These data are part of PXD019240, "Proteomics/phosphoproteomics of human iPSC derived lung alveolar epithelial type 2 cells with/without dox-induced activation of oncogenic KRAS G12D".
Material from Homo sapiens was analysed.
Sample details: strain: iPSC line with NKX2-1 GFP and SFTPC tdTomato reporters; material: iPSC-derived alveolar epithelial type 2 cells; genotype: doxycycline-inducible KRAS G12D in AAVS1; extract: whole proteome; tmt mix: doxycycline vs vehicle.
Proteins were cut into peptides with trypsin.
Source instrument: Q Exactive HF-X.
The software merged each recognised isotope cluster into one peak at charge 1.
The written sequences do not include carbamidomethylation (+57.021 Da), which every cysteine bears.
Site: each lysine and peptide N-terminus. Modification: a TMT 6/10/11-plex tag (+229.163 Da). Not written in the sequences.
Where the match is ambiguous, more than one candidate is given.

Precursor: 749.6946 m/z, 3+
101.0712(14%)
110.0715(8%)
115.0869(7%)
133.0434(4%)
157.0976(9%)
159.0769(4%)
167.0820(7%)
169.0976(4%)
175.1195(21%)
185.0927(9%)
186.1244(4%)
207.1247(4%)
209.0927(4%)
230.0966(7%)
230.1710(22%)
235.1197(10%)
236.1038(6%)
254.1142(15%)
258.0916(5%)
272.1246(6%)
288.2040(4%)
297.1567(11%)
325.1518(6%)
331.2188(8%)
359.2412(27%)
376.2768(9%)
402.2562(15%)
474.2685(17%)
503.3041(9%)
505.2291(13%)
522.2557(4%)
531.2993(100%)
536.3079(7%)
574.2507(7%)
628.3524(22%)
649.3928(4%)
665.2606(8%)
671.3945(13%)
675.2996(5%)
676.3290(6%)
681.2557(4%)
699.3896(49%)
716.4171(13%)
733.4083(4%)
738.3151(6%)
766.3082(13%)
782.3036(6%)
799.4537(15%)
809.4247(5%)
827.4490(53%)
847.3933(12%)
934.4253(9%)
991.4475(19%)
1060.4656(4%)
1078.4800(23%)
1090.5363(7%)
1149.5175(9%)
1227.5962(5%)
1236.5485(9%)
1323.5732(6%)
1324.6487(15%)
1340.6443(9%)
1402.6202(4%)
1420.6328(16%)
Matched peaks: 175.1195 = y1, 288.2040 = y2, 359.2412 = y3, 474.2685 = y4, 676.3290 = y6, 847.3933 = y8, 934.4253 = y9, 991.4475 = y10, 1078.4800 = y11, 1149.5175 = y12, 1236.5485 = y13, 1323.5732 = y14, 1420.6328 = y15, 331.2188 = b1, 402.2562 = b2, 531.2993 = b3, 628.3524 = b4, 699.3896 = b5, 827.4490 = b6, 1060.4656 = y11-H2O, 1402.6202 = y15-H2O, 503.3041 = a3, 671.3945 = a5, 799.4537 = a6, 157.0976 = internal-PS-CO, 159.0769 = internal-SA, 167.0820 = internal-PS-H2O, 169.0976 = internal-PA, 185.0927 = internal-PS, 254.1142 = internal-PSS-H2O, 272.1246 = internal-PSS, 297.1567 = internal-PAQ, 101.0712 = imm Q, 230.1710 = intact tag
Suggested sequence: TAEPAQPSSASGSGNSDDAIR - very high, 99%
Calculated mass: 2246.0614 Da; Explained intensity: 73%; Backbone bonds with an ion: 18 of 20; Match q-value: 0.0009; Residues whose order the peaks leave open: G14-N15, S16-D17